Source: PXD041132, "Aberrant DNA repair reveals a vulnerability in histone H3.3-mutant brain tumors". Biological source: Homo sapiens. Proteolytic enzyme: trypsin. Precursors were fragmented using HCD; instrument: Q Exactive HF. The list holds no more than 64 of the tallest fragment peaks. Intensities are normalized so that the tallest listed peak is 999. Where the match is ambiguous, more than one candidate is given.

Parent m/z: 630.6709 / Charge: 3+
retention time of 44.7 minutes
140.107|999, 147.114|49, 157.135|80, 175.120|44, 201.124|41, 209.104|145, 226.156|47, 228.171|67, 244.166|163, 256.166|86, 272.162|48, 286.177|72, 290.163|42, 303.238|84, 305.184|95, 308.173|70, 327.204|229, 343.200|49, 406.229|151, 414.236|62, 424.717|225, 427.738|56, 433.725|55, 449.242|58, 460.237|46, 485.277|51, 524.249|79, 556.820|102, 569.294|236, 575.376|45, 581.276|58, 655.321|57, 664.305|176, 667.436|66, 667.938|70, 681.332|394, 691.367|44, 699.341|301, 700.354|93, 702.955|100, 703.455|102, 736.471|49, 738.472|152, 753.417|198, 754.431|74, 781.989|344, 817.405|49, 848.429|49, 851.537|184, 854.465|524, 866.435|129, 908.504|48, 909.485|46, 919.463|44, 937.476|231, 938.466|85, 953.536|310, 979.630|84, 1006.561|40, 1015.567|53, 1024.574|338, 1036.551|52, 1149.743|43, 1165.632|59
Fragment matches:
147.114  y1
201.124  y2-NH3
209.104  b2
228.171  int(K(+56.03)A-CO)
256.166  int(K(+56.03)A)
272.162  int(AVT)
286.177  int(TK(+56.03))
290.163  b3-H2O
305.184  y3
308.173  b3
343.200  int(GTK(+56.03))
406.229  y4
414.236  int(GTK(+56.03)A)
424.717  b8-H2O^2+
427.738  y7^2+
433.725  b8^2+
449.242  int(TK(+56.03)Y)
460.237  b9-H2O^2+
524.249  b5
569.294  y5
581.276  b6
664.305  b7-H2O
753.417  y6
848.429  b8-H2O
854.465  y7
866.435  b8
909.485  a9
919.463  b9-H2O
937.476  b9
953.536  y8
1006.561  y9-H2O
1024.574  y9
1036.551  b10
ID: HAVSEGTK(+56.03)AVTK(+56.03)YTSAK [90%]
Intensity explained: 48%
Backbone bonds with an ion: 12 of 16
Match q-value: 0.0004
Neutral mass: 1888.991 Da